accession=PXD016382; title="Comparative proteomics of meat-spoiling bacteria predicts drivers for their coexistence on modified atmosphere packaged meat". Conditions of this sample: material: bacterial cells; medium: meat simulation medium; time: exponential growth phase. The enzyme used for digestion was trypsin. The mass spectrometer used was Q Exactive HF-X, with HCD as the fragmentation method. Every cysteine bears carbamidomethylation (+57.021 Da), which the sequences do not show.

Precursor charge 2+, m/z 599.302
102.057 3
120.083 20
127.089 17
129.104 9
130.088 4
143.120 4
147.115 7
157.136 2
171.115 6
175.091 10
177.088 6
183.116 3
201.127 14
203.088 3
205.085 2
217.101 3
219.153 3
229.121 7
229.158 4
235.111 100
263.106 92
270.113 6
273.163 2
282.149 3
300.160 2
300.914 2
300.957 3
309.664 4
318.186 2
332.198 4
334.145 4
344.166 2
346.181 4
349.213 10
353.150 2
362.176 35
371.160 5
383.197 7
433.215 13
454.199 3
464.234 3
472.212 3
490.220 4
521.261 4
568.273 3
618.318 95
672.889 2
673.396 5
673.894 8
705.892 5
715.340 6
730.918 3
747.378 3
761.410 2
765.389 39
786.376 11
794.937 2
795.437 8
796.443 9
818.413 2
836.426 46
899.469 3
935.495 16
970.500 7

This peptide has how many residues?
Length: 11 residues.

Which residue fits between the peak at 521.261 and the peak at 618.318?
Here the gap is 97.057, a match for proline (P) with its residue mass of 97.053.

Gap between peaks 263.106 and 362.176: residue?
Observed 99.070, residue mass 99.068, matched to valine (V).

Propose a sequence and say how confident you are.
DFVAFPGDTTK, very high, 99%

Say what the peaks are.
120.083 is imm(F), 129.104 is y1-H2O, 130.088 is y1-NH3, 143.120 is int. VA-CO, 147.115 is y1, 171.115 is int. VA, 235.111 is a2, 263.106 is b2, 270.113 is int. PGD, 309.664 is y6++, 318.186 is int. FVA, 344.166 is b3-H2O, 349.213 is y3, 362.176 is b3, 371.160 is int. PGDT, 383.197 is y7++, 433.215 is b4, 472.212 is int. PGDTT, 521.261 is y5, 618.318 is y6, 747.378 is y7-H2O, 765.389 is y7, 818.413 is y8-H2O, 836.426 is y8, 935.495 is y9
Probable second peptide in the scan: EVALAFYEEK (2+, m/z 599.81): 229.121 is b2, 300.160 is b3, 568.273 is y4, 715.340 is y5, 786.376 is y6, 899.469 is y7, 970.500 is y8